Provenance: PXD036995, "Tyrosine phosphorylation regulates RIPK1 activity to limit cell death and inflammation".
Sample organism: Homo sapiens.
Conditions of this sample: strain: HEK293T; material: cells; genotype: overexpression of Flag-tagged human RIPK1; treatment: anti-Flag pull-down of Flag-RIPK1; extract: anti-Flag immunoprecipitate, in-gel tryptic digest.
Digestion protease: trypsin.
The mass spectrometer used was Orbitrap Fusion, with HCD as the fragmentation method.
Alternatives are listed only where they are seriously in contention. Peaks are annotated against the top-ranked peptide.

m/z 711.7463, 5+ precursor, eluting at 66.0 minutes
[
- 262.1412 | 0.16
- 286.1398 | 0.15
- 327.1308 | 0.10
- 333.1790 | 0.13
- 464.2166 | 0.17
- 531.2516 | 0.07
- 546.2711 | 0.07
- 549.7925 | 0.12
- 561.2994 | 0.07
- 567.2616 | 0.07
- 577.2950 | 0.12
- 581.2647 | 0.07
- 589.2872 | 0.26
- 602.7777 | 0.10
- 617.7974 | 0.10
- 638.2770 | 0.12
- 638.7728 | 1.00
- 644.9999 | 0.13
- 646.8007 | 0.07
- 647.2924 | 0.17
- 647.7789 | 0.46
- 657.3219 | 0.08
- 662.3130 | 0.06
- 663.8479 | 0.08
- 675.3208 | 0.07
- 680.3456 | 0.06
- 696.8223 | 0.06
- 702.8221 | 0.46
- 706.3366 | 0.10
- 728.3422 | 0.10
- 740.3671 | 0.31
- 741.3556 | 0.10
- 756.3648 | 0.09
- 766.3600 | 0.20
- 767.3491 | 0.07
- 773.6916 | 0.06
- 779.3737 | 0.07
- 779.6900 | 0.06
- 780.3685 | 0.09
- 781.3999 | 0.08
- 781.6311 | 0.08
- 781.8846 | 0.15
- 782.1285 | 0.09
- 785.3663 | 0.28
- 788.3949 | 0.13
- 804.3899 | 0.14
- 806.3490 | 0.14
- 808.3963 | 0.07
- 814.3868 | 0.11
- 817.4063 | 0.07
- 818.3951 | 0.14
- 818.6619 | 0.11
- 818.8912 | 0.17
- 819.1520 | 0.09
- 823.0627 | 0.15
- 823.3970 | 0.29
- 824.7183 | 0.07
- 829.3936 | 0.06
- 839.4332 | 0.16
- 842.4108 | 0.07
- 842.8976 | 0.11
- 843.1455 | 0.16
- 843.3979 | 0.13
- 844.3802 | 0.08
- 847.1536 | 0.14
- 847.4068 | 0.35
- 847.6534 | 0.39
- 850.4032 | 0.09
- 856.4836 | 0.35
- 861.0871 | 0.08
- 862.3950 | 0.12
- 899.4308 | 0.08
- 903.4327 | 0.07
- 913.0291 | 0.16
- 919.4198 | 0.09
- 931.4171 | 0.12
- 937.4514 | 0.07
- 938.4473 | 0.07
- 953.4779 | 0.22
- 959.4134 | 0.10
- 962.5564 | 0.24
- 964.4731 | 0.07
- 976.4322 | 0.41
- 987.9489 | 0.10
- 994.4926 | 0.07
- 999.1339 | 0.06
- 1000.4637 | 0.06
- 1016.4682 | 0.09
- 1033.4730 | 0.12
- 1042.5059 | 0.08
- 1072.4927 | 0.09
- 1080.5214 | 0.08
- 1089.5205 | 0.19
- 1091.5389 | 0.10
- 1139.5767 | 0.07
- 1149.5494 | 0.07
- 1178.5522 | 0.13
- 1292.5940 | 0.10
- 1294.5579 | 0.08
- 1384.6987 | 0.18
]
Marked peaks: 262.1412 is y2 +DK, 333.1790 is y3 +A, 464.2166 is y4 +M, 577.2950 is y5 +I, 740.3671 is y6 +Y, 839.4332 is y7 +V, 953.4779 is y8 +N, 589.2872 is y10++ +SH, 286.1398 is b3 +GID, 561.2994 is b5 +FK, 862.3950 is b8 +EDG, 976.4322 is b9 +N, 1089.5205 is b10 +I, 844.3802 is b8-H2O, 959.4134 is b9-NH3, 1072.4927 is b10-NH3, 1042.5059 is b18-NH3++
Hits: {"GIDFKEDGNILGHK[Carbamidomethyl]LEYNYNSHNVYIMADK": 0.30, "GIDFKEDGNILGH[Carbamidomethyl]KLEYNYNSHNVYIMADK": 0.25, "GIDFKEDGNILGHKLEYNYNSH[Carbamidomethyl]NVYIMADK": 0.15, "none of these": 0.30}
These differ only in where the modification sits.
Measured neutral mass: 3553.695 Da